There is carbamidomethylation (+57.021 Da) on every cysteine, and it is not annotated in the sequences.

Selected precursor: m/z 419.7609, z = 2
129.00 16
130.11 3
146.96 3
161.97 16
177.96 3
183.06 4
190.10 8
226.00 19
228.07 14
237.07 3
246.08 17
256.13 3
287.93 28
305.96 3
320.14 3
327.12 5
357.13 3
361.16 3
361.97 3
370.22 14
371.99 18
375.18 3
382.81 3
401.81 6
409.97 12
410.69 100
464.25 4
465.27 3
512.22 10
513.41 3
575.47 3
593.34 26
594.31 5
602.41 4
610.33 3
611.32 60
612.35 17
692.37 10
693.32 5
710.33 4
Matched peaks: y(1) +K (146.96), y(2) +V (246.08), y(3) +E (375.18), y(4) +H (512.22), y(5) +V (611.32), y(6)²⁺ +K (370.22), b(2) +VK (228.07), b(3) +V (327.12), b(4) +H (464.25), b(5) +E (593.34), b(6) +V (692.37), y(1)-H2O (129.00), y(3)-H2O (357.13), precursor-H2O²⁺ (410.69), y(4) M+1 (513.41), y(5) M+1 (612.35), b(6) M+1 (693.32)
Proposed peptide: VKVHEVK
Probability correct: 99%
Explained intensity: 66%; Bond coverage: 6 of 6; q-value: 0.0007; From protein: Trigger factor (tig, A0A7V9Z441); Location: 237-243; Measured neutral mass: 837.507 Da; Residues whose order the peaks leave open: none

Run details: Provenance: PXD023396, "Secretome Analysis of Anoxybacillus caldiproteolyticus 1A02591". The sample was sourced from Thermaerobacillus caldiproteolyticus. The sample: strain: 1A02591; material: culture supernatant (secretome); medium: casein medium (0.3% casein, 0.2% yeast extract, artificial seawater, pH 7.5); time: 12 h growth at 55°C; extract: TCA/acetone precipitated proteins, trypsin digest; genome: JAEILW000000000. The proteins had been digested by trypsin. The measurements used LTQ Orbitrap Elite as the mass spectrometer and CID for fragmentation. Fragment m/z values are accurate only to about 0.5.